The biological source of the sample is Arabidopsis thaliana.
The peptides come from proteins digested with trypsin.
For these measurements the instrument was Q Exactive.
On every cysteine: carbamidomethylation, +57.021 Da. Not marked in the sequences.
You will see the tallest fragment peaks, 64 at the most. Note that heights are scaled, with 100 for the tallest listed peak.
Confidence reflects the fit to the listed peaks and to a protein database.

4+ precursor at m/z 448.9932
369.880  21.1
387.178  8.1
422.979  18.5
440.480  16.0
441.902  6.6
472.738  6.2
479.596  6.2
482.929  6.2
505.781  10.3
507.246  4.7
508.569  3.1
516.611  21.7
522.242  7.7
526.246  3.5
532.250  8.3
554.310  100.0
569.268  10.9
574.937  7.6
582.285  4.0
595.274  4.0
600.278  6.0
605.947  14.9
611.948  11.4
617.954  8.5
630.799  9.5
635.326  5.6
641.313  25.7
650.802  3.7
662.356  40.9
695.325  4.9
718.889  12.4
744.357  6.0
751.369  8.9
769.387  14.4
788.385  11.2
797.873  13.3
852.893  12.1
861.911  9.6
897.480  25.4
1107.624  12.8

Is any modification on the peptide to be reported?
None to report.

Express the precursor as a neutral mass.
Neutral mass: 1791.944 Da; formula: (m/z − 1.00728) × 4.

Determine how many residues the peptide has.
The peptide has 15 residues.

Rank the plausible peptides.
NLELSEPIKQHVEEK [high]

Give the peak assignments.
y_9++: 554.31
y_11++: 662.36
y_5: 641.31
y_7: 897.48
y_9+++: 369.88
y_6: 769.39
y_9: 1107.62
y_12++: 718.89
y_8++: 505.78
y_6-H2O: 751.37
y_11+++: 441.90
y_12+++: 479.60

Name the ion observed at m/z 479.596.
The peak at m/z 479.596 is y_12+++: the last 12 residues (LSEPIKQHVEEK), charge 3+.

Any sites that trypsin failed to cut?
No cut occurred after K9, so the count is 1.